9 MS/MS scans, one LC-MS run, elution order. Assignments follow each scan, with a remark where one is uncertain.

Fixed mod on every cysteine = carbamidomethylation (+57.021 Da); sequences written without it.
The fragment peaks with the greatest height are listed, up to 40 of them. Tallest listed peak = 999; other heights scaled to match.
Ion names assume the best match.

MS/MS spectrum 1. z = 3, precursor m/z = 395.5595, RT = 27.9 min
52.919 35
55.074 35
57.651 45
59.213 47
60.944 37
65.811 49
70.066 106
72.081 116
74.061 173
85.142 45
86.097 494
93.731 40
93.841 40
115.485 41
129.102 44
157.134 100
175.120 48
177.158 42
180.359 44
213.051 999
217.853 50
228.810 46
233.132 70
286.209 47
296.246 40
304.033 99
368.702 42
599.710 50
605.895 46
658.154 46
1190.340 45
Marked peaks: none
Suggested sequence: no peptide assigned

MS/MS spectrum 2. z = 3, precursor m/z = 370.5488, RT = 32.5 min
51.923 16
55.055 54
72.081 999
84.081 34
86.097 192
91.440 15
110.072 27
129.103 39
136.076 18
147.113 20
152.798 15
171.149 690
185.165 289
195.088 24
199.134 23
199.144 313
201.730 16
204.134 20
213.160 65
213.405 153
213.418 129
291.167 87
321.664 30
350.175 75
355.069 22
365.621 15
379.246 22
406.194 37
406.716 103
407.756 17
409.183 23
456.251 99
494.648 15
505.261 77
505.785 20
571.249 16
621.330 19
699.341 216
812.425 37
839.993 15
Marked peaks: none
Suggested sequence: not identified

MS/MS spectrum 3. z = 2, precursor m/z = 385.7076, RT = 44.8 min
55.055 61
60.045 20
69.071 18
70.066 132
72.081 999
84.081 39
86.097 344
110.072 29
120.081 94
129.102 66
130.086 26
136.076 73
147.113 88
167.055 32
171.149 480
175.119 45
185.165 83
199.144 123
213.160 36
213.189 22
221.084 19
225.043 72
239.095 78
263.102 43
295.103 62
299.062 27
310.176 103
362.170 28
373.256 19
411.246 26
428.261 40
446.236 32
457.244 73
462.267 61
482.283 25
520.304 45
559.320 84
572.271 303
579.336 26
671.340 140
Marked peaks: none
Suggested sequence: not identified

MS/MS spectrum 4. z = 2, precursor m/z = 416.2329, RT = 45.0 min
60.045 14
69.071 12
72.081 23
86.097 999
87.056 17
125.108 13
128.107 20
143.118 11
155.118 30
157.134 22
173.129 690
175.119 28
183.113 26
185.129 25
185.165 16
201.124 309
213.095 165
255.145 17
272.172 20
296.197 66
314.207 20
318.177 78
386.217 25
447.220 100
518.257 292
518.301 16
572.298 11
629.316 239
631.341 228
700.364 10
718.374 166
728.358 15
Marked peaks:
72.08 imm(V)
86.10 imm(L/I)
173.13 a(2)+
175.12 y(1)+
183.11 b(2)-H2O+
201.12 b(2)+
296.20 b(3)-H2O+
314.21 b(3)+
518.26 y(4)+
631.34 y(5)+
Suggested sequence: VTLEVDR
Certainty: 25%
Could also be: something else, 75%

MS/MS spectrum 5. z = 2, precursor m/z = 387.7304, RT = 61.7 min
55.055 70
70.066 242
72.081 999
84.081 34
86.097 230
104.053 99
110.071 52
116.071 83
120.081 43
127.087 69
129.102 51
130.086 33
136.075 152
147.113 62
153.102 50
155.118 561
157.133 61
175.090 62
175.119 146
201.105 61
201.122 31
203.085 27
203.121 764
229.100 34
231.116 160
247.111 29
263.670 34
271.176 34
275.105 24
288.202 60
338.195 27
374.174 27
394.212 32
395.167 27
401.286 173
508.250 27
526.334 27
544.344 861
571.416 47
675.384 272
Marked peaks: none
Suggested sequence: not identified

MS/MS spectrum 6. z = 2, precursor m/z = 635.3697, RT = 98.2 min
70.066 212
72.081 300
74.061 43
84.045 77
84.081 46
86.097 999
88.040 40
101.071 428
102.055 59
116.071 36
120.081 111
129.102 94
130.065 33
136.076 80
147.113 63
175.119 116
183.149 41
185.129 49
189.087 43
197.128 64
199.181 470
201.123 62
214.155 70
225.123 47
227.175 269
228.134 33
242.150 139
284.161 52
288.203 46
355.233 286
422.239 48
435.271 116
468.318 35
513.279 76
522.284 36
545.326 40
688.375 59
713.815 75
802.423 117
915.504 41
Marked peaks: none
Suggested sequence: no reliable match

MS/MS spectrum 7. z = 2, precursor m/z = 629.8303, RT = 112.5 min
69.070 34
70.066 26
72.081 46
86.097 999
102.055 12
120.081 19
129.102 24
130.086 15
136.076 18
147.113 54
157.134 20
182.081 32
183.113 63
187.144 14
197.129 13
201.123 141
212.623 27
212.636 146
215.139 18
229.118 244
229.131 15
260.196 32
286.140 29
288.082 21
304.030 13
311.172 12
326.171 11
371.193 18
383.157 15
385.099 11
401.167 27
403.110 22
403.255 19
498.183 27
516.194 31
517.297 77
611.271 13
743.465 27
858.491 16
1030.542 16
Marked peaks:
72.08 imm(V)
86.10 imm(L/I)
102.06 imm(E)
129.10 y(1)-H2O+
130.09 y(1)-NH3+
147.11 y(1)+
201.12 a(2)+
229.12 b(2)+
260.20 y(2)+
286.14 internal-GDL
1030.54 y(10)+
Suggested sequence: VEDIEGDLAGLK
Certainty: 25%
Could also be: something else, 75%

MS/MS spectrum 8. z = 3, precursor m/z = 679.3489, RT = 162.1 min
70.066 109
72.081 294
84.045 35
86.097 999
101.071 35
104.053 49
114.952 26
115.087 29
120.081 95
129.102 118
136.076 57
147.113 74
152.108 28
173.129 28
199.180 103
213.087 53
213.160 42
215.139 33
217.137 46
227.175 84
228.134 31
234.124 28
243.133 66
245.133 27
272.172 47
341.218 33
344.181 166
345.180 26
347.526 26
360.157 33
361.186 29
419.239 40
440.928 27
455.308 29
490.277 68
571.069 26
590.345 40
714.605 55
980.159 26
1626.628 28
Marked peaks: none
Suggested sequence: unidentified

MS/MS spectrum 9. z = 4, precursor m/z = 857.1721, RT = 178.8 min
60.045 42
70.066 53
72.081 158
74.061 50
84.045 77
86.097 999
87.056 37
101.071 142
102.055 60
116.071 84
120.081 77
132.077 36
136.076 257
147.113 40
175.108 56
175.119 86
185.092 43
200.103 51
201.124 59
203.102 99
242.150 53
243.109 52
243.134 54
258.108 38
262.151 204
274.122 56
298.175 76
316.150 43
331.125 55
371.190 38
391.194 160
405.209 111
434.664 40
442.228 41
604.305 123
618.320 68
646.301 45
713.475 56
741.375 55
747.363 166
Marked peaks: none
Suggested sequence: none found

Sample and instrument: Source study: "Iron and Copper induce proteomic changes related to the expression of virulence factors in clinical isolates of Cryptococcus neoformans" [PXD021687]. The sample was sourced from Cryptococcus neoformans VNI. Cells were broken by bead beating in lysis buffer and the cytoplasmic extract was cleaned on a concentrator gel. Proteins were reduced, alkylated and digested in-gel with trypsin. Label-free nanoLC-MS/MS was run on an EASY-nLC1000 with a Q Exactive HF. Sample details: strain: clinical isolate 2807 (VNI); material: cytoplasmic protein extract of yeast cells; medium: minimal medium. Protease for the digest: trypsin. Data acquired on Q Exactive HF.